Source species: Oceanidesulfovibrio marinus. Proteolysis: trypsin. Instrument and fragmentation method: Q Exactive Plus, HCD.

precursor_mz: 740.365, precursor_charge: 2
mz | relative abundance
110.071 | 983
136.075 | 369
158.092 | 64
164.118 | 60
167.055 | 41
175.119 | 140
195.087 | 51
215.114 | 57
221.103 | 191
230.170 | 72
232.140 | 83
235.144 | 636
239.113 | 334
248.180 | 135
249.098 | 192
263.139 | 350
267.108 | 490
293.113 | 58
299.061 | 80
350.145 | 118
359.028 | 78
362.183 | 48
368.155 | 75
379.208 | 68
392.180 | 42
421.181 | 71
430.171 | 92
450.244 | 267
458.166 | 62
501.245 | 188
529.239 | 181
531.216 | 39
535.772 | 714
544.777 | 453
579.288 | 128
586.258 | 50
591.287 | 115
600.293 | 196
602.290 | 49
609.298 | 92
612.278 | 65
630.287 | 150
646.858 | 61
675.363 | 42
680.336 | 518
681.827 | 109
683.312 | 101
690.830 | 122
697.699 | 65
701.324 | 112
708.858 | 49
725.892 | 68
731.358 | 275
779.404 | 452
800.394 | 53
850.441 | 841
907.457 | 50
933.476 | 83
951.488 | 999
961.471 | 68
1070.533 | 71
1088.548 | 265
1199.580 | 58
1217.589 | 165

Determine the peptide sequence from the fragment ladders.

Precursor m/z 740.365 at 2+ works out to 1478.715 Da neutral mass.

y ions read from the C-terminal end; the starting point is water plus a proton (19.018):
y1 175.119: +156.101 = R
y2 232.140: +57.021 = G
y3 379.208: +147.068 = F
y4 450.244: +71.036 = A
y5 579.288: +129.044 = E
y6 680.336: +101.048 = T
y7 779.404: +99.068 = V
y8 850.441: +71.037 = A
y9 951.488: +101.047 = T
y10 1088.548: +137.060 = H
y11 1217.589: +129.041 = E
Final y -> MH+: 262.13 = a gap that could be V + Y

b series | from N-terminus | start H+ (1.007):
b2 263.139: +262.132 = a gap that could be V + Y
b3 392.180: +129.041 = E
b4 529.239: +137.059 = H
b5 630.287: +101.048 = T
b6 701.324: +71.037 = A
b7 800.394: +99.070 = V

So far the sequence reads <262.132>EHTAVTEAFGR, with masses in place of the unread parts.

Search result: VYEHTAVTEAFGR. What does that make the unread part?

262.132: VY, 262.132 by calculation
Total: 1478.715 Da calculated, 1478.715 Da from the precursor.

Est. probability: 0.99
Interpreted peaks: 175.119 is y1; 232.140 is y2; 379.208 is y3; 450.244 is y4; 579.288 is y5; 680.336 is y6; 779.404 is y7; 850.441 is y8; 951.488 is y9; 1088.548 is y10; 544.777 is y10++; 1217.589 is y11; 609.298 is y11++; 690.830 is y12++; 263.139 is b2; 392.180 is b3; 529.239 is b4; 630.287 is b5; 701.324 is b6; 800.394 is b7; 158.092 is y1-NH3; 215.114 is y2-NH3; 362.183 is y3-NH3; 933.476 is y9-H2O; 1070.533 is y10-H2O; 535.772 is y10-H2O++; 1199.580 is y11-H2O; 600.293 is y11-H2O++; 681.827 is y12-H2O++; 612.278 is b5-H2O; 683.312 is b6-H2O; 235.144 is a2; 501.245 is a4; 602.290 is a5; 731.358 is parent-H2O++; 221.103 is internal-HT-H2O; 239.113 is internal-HT; 249.098 is internal-EH-H2O; 267.108 is internal-EH; 293.113 is internal-YE; 350.145 is internal-EHT-H2O; 368.155 is internal-EHT; 430.171 is internal-YEH; 531.216 is internal-YEHT; 110.071 is imm H; 136.075 is imm Y